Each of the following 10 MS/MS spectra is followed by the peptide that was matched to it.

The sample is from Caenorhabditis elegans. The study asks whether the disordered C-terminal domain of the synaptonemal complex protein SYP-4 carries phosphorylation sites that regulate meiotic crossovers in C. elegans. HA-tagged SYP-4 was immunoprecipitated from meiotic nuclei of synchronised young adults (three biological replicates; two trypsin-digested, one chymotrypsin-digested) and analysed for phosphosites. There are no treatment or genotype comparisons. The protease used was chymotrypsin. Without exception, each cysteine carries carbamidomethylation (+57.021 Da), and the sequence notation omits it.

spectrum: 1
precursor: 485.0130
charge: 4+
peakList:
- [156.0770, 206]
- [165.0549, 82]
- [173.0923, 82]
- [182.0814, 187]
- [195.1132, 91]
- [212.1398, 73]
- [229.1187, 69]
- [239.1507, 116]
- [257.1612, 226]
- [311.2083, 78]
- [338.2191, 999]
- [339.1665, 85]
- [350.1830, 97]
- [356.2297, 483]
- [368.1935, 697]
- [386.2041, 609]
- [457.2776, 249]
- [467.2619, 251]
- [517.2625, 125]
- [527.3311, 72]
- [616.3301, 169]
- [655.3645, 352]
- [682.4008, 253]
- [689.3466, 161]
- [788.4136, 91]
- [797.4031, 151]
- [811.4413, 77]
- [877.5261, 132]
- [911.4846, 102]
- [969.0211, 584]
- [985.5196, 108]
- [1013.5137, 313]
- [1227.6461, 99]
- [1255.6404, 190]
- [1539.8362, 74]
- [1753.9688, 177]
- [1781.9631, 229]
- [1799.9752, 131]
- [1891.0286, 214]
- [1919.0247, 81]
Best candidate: LRGRGDQTEIEKRIEH (confidence 0.90)
Backbone bonds with an ion: 6 of 15 | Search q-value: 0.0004 | Peptide ends: one end was not made by the enzyme
Assigned peaks:
* 969.0211 = p++
* 655.3645 = b6
* 1013.5137 = b9
* 682.4008 = y5
* 1781.9631 = b15
* 156.0770 = y1
* 1255.6404 = b11
* 1753.9688 = a15
* 797.4031 = y13-NH3++
* 985.5196 = a9
* 1227.6461 = a11
* 811.4413 = y6
* 1539.8362 = b13
* 527.3311 = internal IEKR

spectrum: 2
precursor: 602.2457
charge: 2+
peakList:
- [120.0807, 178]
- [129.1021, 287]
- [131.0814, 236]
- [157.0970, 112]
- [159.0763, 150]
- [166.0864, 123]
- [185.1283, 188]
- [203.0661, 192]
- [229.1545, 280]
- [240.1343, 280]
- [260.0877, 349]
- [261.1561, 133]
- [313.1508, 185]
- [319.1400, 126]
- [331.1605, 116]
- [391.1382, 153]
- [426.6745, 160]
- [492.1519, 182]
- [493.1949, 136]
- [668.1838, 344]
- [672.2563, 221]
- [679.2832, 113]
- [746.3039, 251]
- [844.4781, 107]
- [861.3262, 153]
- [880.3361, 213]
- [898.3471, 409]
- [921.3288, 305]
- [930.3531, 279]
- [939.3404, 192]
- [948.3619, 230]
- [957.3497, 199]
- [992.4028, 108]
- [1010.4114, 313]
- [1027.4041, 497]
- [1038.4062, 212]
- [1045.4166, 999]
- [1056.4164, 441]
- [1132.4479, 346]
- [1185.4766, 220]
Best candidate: ASPSDGDIASVF plus a calcium ion in place of two protons (+37.947 Da), site not determined (confidence 0.90)
Species: Caenorhabditis elegans
Assigned peaks:
* 1045.4166 = y10
* 1027.4041 = y10-H2O
* 260.0877 = internal SDG
* 1132.4479 = y11
* 668.1838 = b7
* 1010.4114 = a11
* 921.3288 = b10-H2O
* 930.3531 = y9-H2O
* 746.3039 = y7
* 131.0814 = a2
* 948.3619 = y9
* 1038.4062 = b11
* 203.0661 = internal SD
* 939.3404 = b10
* 185.1283 = internal IA
* 120.0807 = immonium F
* 861.3262 = y8
* 159.0763 = b2
* 166.0864 = y1

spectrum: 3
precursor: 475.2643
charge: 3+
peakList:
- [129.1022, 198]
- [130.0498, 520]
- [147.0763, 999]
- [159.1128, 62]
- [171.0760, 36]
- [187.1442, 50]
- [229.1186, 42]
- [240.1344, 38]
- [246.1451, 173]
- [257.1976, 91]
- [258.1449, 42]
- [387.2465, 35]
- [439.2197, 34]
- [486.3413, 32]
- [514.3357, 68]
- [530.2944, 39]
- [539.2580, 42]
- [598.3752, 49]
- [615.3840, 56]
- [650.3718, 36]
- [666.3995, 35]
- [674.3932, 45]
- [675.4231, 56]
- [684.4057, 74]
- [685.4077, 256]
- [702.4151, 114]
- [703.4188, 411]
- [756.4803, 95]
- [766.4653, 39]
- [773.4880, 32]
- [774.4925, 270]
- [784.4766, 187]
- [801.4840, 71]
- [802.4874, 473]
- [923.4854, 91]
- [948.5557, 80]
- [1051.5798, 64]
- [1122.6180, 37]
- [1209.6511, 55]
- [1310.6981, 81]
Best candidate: ITSAKGAKVEYEK (confidence 0.90)
Backbone bonds with an ion: 6 of 12 | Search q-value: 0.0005 | Species: Caenorhabditis elegans | Peptide ends: one end was not made by the enzyme
Assigned peaks:
* 129.1022 = y1-H2O
* 923.4854 = y8
* 1310.6981 = y12
* 1051.5798 = y9
* 1209.6511 = y11
* 187.1442 = a2
* 258.1449 = y2-H2O
* 1122.6180 = y10
* 439.2197 = y3

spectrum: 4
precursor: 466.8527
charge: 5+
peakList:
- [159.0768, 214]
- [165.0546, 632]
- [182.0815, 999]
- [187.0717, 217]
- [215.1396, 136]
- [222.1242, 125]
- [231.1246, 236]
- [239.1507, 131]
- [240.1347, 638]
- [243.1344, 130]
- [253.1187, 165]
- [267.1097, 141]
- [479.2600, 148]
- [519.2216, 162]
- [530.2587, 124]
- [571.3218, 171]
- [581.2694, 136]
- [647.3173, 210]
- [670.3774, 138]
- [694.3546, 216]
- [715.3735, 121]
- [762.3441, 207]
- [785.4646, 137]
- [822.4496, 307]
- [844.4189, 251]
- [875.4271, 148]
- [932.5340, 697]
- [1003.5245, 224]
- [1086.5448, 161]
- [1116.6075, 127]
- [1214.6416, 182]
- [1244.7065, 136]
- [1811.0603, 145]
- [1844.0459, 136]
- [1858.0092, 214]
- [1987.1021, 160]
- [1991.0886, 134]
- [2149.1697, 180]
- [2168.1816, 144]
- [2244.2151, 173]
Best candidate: SGEKQKGEIEKIKIDKHEAY (confidence 0.99)
Backbone bonds with an ion: 13 of 19 | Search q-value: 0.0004 | Species: Caenorhabditis elegans | Peptide ends: one end was not made by the enzyme
Assigned peaks:
* 182.0815 = y1
* 844.4189 = b8
* 1003.5245 = y8
* 187.0717 = internal GE
* 159.0768 = internal GE-CO
* 647.3173 = y5
* 762.3441 = y6
* 1214.6416 = b11
* 2149.1697 = b19
* 253.1187 = y2
* 519.2216 = y4
* 1086.5448 = b10
* 875.4271 = y7
* 479.2600 = b9++
* 2168.1816 = y18-H2O
* 267.1097 = internal HE
* 1244.7065 = y10
* 215.1396 = internal EI-CO
* 243.1344 = internal EI
* 1116.6075 = y9
* 530.2587 = b5
* 715.3735 = b7

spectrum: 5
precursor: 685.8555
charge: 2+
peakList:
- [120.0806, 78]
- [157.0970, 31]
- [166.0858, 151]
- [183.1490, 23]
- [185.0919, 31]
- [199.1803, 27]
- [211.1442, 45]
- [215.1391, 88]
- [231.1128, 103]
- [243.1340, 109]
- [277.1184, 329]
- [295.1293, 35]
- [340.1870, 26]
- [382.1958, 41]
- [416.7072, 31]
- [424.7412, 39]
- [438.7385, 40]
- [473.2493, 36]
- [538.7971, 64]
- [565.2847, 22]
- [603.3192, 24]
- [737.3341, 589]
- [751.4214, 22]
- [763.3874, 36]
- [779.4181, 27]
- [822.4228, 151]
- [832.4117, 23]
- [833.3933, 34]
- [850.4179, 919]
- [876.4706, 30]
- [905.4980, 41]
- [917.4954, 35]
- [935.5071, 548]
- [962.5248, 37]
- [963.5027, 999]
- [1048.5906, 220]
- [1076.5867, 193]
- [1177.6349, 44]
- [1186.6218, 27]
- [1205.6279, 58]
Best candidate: SPSHRGDLIIEF (confidence 0.99)
Backbone bonds with an ion: 8 of 11 | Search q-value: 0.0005 | Species: Caenorhabditis elegans | Peptide ends: one end was not made by the enzyme
Assigned peaks:
* 963.5027 = b9
* 850.4179 = b8
* 737.3341 = b7
* 935.5071 = a9
* 277.1184 = y2-H2O
* 1048.5906 = a10
* 1076.5867 = b10
* 822.4228 = a8
* 166.0858 = y1
* 243.1340 = internal IE
* 215.1391 = internal IE-CO
* 120.0806 = immonium F
* 538.7971 = b10++
* 1205.6279 = b11
* 1177.6349 = a11
* 962.5248 = y8
* 473.2493 = b9-H2O++
* 295.1293 = y2
* 833.3933 = b8-NH3
* 416.7072 = b8-H2O++
* 157.0970 = a2
* 185.0919 = b2
* 1186.6218 = y10
* 603.3192 = b11++
* 832.4117 = b8-H2O
* 565.2847 = b5

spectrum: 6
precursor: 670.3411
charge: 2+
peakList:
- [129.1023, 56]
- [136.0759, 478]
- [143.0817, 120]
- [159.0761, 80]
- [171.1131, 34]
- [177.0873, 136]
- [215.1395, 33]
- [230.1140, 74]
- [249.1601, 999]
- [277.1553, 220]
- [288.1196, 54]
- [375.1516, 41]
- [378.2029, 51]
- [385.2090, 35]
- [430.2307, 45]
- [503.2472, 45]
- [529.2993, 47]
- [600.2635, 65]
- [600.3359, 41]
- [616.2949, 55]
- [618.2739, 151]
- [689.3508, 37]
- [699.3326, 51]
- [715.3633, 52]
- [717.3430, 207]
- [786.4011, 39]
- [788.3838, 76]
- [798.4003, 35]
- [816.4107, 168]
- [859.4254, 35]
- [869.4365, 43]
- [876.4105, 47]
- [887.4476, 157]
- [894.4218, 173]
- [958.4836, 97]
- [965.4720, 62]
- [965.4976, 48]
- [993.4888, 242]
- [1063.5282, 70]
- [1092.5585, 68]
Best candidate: YITGESKDVVAAS (confidence 0.99)
Backbone bonds with an ion: 6 of 12 | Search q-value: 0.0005 | Species: Caenorhabditis elegans | Peptide ends: one end was not made by the enzyme
Assigned peaks:
* 249.1601 = a2
* 136.0759 = immonium Y
* 993.4888 = b9
* 277.1553 = b2
* 894.4218 = b8
* 887.4476 = y9-H2O
* 177.0873 = y2
* 143.0817 = internal AA
* 159.0761 = y2-H2O
* 230.1140 = y3-H2O
* 1063.5282 = y11
* 1092.5585 = b10
* 288.1196 = internal TGE
* 378.2029 = b3
* 965.4976 = a9
* 876.4105 = b8-H2O
* 430.2307 = internal SKDV
* 375.1516 = internal TGES
* 385.2090 = internal DVVA
* 171.1131 = internal VA
* 215.1395 = internal IT

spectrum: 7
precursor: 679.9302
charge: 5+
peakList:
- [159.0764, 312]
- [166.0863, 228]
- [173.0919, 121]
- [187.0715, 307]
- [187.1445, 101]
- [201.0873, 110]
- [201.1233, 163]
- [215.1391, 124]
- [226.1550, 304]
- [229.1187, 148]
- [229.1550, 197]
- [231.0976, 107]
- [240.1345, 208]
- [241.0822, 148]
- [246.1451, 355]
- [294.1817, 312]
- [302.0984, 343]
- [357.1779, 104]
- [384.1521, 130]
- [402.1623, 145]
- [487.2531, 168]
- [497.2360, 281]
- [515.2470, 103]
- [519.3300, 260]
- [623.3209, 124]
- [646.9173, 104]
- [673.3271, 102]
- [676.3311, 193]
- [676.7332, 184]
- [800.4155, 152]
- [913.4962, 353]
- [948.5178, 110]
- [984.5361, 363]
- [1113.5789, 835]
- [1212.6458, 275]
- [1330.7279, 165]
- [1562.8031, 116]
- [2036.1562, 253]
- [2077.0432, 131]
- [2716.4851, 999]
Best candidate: DADLKKMEEEEAGEEKEEVEKATEQPKKF as its M+1 isotope (confidence 0.90)
Backbone bonds with an ion: 8 of 28 | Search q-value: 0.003 | Species: Caenorhabditis elegans
Assigned peaks:
* 302.0984 = b3
* 159.0764 = a2
* 294.1817 = y2
* 187.0715 = b2
* 519.3300 = y4
* 166.0863 = y1
* 676.3311 = p-NH3^5
* 2077.0432 = y18
* 1562.8031 = y13
* 948.5178 = y8

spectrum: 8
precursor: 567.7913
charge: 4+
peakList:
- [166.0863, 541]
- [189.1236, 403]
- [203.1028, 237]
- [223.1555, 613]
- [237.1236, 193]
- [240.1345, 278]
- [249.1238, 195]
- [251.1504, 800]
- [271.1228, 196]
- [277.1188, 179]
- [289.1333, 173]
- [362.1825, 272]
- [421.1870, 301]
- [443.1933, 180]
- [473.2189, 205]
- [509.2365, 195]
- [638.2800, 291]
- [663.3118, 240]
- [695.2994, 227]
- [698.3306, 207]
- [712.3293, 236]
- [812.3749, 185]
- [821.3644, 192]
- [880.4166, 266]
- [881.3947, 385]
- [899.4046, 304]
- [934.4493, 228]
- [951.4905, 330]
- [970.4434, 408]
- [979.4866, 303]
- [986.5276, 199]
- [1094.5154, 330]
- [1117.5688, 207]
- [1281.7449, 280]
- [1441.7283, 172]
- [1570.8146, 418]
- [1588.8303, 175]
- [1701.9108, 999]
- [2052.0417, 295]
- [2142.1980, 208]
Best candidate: HLEEEGKGVDASGAKVKADSAAV (confidence 0.90)
Backbone bonds with an ion: 8 of 22 | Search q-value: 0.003 | Species: Caenorhabditis elegans | Peptide ends: one end was not made by the enzyme
Assigned peaks:
* 251.1504 = b2
* 223.1555 = a2
* 189.1236 = y2
* 951.4905 = a9
* 1094.5154 = b10
* 979.4866 = b9
* 638.2800 = b5
* 362.1825 = b3-H2O
* 880.4166 = b8
* 695.2994 = b6
* 509.2365 = b4

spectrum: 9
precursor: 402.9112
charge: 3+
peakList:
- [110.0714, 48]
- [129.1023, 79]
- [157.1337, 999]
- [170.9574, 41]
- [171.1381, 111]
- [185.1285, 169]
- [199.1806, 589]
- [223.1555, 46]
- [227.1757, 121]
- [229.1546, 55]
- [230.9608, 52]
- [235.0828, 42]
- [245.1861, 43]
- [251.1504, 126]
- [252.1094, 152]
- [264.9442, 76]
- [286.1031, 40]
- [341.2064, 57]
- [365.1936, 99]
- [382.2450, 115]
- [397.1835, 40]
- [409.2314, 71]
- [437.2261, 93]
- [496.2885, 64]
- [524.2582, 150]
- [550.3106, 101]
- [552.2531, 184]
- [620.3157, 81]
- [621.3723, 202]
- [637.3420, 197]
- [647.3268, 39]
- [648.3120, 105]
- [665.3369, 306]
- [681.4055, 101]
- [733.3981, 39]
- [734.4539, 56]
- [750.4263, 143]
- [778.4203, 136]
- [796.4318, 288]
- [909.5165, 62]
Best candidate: AIIIDGKNHLL (confidence 0.99)
Backbone bonds with an ion: 7 of 10 | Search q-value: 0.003 | Species: Caenorhabditis elegans | Peptide ends: one end was not made by the enzyme
Assigned peaks:
* 157.1337 = a2
* 796.4318 = y7
* 185.1285 = b2
* 778.4203 = y7-H2O
* 227.1757 = y2-H2O
* 382.2450 = y3
* 681.4055 = y6
* 365.1936 = internal NHL
* 437.2261 = internal GKNH
* 496.2885 = y4
* 909.5165 = y8
* 341.2064 = y6++
* 110.0714 = immonium H
* 245.1861 = y2

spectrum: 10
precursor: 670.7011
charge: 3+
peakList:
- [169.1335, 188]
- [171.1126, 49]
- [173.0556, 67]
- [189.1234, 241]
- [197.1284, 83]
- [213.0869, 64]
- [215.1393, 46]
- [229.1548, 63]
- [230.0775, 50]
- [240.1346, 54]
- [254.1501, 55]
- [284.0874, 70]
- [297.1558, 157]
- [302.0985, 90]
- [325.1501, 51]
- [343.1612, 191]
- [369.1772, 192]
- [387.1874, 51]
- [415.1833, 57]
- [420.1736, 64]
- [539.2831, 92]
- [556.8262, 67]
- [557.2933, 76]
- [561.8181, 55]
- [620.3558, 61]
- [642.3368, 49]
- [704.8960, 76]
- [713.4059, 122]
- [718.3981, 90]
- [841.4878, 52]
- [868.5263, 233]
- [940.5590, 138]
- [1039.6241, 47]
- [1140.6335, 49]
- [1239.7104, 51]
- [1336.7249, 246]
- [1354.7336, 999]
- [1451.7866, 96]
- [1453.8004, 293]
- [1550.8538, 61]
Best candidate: EGDIVKRTGAIVDVPVGDGL (confidence 0.90)
Backbone bonds with an ion: 8 of 19 | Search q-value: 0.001 | Species: Caenorhabditis elegans | Peptide ends: one end was not made by the enzyme
Assigned peaks:
* 1354.7336 = b13
* 1453.8004 = b14
* 1336.7249 = b13-H2O
* 189.1234 = y2
* 369.1772 = internal PVGD
* 343.1612 = y4-H2O
* 169.1335 = internal VP-CO
* 539.2831 = y6-H2O
* 718.3981 = b14-H2O++
* 302.0985 = b3
* 197.1284 = internal VP
* 557.2933 = y6
* 284.0874 = b3-H2O
* 173.0556 = internal GD
* 620.3558 = b12++
* 1550.8538 = b15
* 415.1833 = b4
* 561.8181 = b11-H2O++
* 254.1501 = internal PVG
* 1239.7104 = b12
* 387.1874 = a4
* 230.0775 = internal GDG
* 171.1126 = y2-H2O
* 1140.6335 = b11